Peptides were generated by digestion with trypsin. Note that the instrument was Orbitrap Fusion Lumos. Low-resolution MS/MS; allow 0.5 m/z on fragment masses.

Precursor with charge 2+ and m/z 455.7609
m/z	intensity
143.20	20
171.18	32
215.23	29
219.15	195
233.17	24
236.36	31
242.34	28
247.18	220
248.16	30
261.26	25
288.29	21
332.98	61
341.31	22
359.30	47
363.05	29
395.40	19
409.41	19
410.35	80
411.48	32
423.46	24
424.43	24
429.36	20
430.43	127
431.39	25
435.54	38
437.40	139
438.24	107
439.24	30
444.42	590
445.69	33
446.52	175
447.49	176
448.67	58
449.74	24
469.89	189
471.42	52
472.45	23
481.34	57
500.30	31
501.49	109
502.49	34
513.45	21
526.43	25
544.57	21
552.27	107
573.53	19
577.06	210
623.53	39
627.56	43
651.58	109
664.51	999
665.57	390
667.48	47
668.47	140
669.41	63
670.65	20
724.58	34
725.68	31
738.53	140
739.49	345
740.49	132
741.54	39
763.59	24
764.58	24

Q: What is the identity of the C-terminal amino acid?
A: Arginine (R).

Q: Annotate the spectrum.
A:
ion	m/z
y2 +IR	288.29
y3 +A	359.30
y4 +A	430.43
y5 +A	501.49
y6 +Y	664.51
y7 +V	763.59
b2 +FV	247.18
b3 +Y	410.35
b4 +A	481.34
b5 +A	552.27
b6 +A	623.53
y3-H2O	341.31
a2	219.15
y4 isotope	431.39
y5 isotope	502.49
y6 isotope	665.57

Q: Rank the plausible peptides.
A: {"FVYAAAIR": "almost certain"}

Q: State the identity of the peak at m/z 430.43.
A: The peak at m/z 430.43 comes from y4, that is, the last 4 residues (AAIR), charge 1+.